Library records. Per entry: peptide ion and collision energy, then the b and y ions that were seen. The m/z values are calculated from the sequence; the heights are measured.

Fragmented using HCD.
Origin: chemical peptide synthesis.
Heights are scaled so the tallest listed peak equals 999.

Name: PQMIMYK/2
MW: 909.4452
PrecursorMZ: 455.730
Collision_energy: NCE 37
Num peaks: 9
147.113 999 y(1)+
226.119 905 b(2)+
310.176 718 y(2)+
357.159 923 b(3)+
441.217 432 y(3)+
470.243 324 b(4)+
554.301 71 y(4)+
685.341 107 y(5)+
813.400 70 y(6)+

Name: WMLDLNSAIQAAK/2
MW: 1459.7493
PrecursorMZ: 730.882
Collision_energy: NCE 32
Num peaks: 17
147.113 84 y(1)+
218.150 103 y(2)+
289.187 199 y(3)+
318.127 690 b(2)+
417.246 341 y(4)+
431.211 94 b(3)+
530.330 218 y(5)+
546.238 107 b(4)+
601.367 165 y(6)+
659.322 24 b(5)+
688.399 348 y(7)+
802.442 619 y(8)+
915.526 430 y(9)+
931.434 14 b(8)+
1030.553 681 y(10)+
1143.637 999 y(11)+
1274.677 218 y(12)+

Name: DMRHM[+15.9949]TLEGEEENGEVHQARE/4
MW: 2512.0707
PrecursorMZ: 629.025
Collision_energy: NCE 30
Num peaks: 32
148.060 712 y(1)+
304.162 108 y(2)+
320.662 470 y(5)++
344.139 303 b(5)++
370.196 304 y(6)++
375.199 296 y(3)+
394.663 749 b(6)++
434.717 75 y(7)++
451.205 486 b(7)++
463.228 115 y(8)++
503.257 531 y(4)+
515.726 580 b(8)++
520.249 147 y(9)++
544.237 188 b(9)++
584.771 167 y(10)++
608.758 420 b(10)++
625.261 252 b(16)+++
640.316 999 y(5)+
649.292 367 y(11)++
673.279 233 b(11)++
687.270 137 b(5)+
737.800 106 b(12)++
739.385 382 y(6)+
742.324 814 y(13)++
788.318 161 b(6)+
789.346 213 b(20)+++
806.845 585 y(14)++
863.387 237 y(15)++
868.427 162 y(7)+
925.449 193 y(8)+
1030.444 92 b(8)+
1039.492 147 y(9)+

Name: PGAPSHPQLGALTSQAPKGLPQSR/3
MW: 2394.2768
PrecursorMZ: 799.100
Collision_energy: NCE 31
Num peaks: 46
155.081 147 b(2)+
175.119 199 y(1)+
226.119 321 b(3)+
323.171 54 b(4)+
329.188 32 y(6)++
393.235 59 y(7)++
410.203 52 b(5)+
441.761 402 y(8)++
443.233 41 b(9)++
471.743 63 b(10)++
477.280 98 y(9)++
487.262 343 y(4)+
507.262 127 b(11)++
541.309 39 y(10)++
547.262 481 b(6)+
563.804 102 b(12)++
584.825 82 y(11)++
600.346 60 y(5)+
614.328 100 b(13)++
635.349 98 y(12)++
644.315 34 b(7)+
657.368 467 y(6)+
657.844 59 b(14)++
691.891 28 y(13)++
721.873 66 b(15)++
755.920 85 y(15)++
757.392 59 b(16)++
772.374 42 b(8)+
812.462 73 y(16)++
882.516 999 y(8)+
885.458 99 b(9)+
925.018 664 y(18)++
942.479 57 b(10)+
953.553 231 y(9)+
993.548 45 y(19)++
1013.516 127 b(11)+
1037.064 47 y(20)++
1081.611 56 y(10)+
1126.600 88 b(12)+
1149.619 41 y(23)++
1168.643 120 y(11)+
1269.691 133 y(12)+
1382.775 41 y(13)+
1442.739 65 b(15)+
1510.834 36 y(15)+
1513.776 112 b(16)+

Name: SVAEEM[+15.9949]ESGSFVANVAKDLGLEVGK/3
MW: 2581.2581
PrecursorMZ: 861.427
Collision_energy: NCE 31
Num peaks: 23
147.113 439 y(1)+
187.108 999 b(2)+
204.134 443 y(2)+
258.145 474 b(3)+
303.203 352 y(3)+
387.187 159 b(4)+
432.245 161 y(4)+
602.351 290 y(6)+
657.375 181 y(13)++
706.909 158 y(14)++
715.435 246 y(7)+
780.443 186 y(15)++
830.462 481 y(8)+
852.470 791 y(17)++
895.986 743 y(18)++
958.557 366 y(9)+
960.507 499 y(19)++
1029.594 387 y(10)+
1034.025 297 y(20)++
1098.546 455 y(21)++
1198.586 431 y(23)++
1242.705 195 y(12)+
1313.742 277 y(13)+

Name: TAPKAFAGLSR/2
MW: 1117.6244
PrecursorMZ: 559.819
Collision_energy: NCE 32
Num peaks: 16
173.092 63 b(2)+
175.119 38 y(1)+
262.151 10 y(2)+
398.240 6 b(4)+
425.251 138 y(8)++
432.257 61 y(4)+
469.277 28 b(5)+
473.777 999 y(9)++
503.294 80 y(5)+
509.296 69 y(10)++
616.345 5 b(6)+
650.362 187 y(6)+
721.399 470 y(7)+
744.404 4 b(8)+
849.494 93 y(8)+
946.547 158 y(9)+

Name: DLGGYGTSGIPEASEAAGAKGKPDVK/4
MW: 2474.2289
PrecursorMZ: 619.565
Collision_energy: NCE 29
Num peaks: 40
147.113 26 y(1)+
229.118 111 b(2)+
246.181 180 y(2)+
286.140 21 b(3)+
322.192 2 y(6)++
343.161 31 b(4)+
361.208 3 y(3)+
450.269 4 y(9)++
458.261 49 y(4)+
485.788 5 y(10)++
506.225 26 b(5)+
518.942 999 y(16)+++
521.306 16 y(11)++
556.637 6 y(17)+++
563.246 17 b(6)+
585.828 11 y(12)++
629.344 52 y(13)++
643.377 27 y(6)+
664.294 17 b(7)+
664.862 133 y(14)++
711.699 3 y(22)+++
729.383 77 y(15)++
749.713 6 y(24)+++
751.326 7 b(8)+
771.472 9 y(7)+
777.910 758 y(16)++
808.347 78 b(9)+
834.452 10 y(17)++
862.963 29 y(18)++
899.531 16 y(9)+
906.479 25 y(19)++
921.431 26 b(10)+
957.002 9 y(20)++
970.568 10 y(10)+
985.513 11 y(21)++
1041.605 8 y(11)+
1170.648 3 y(12)+
1257.680 4 y(13)+
1328.717 3 y(14)+
1554.812 2 y(16)+

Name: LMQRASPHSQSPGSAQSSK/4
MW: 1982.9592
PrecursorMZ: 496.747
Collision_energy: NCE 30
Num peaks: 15
147.113 177 y(1)+
321.177 274 y(3)+
381.193 275 y(8)++
449.235 244 y(4)+
461.240 186 b(8)++
520.273 133 y(5)+
568.785 166 b(10)++
607.305 227 y(6)+
612.301 999 b(11)++
613.292 408 b(18)+++
624.299 131 y(18)+++
664.326 346 y(7)+
687.361 102 b(6)+
689.338 338 b(13)++
761.379 143 y(8)+

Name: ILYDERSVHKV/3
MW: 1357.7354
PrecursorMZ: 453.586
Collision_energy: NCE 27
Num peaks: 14
118.086 9 y(1)+
227.175 114 b(2)+
246.181 185 y(2)+
363.224 13 y(6)++
383.240 40 y(3)+
427.746 290 y(7)++
485.259 63 y(8)++
566.791 999 y(9)++
621.336 9 b(10)++
623.333 725 y(10)++
725.442 6 y(6)+
854.484 10 y(7)+
969.511 33 y(8)+
976.510 7 b(8)+

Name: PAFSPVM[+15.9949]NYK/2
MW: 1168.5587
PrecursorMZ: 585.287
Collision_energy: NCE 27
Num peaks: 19
147.113 59 y(1)+
169.097 999 b(2)+
310.176 26 y(2)+
316.166 380 b(3)+
384.191 145 y(6)++
403.198 298 b(4)+
424.219 49 y(3)+
427.707 32 y(7)++
500.250 16 b(5)+
501.242 52 y(8)++
571.254 78 y(4)+
599.319 26 b(6)+
670.323 37 y(5)+
746.354 23 b(7)+
767.376 748 y(6)+
854.408 539 y(7)+
860.397 16 b(8)+
1001.476 699 y(8)+
1072.513 276 y(9)+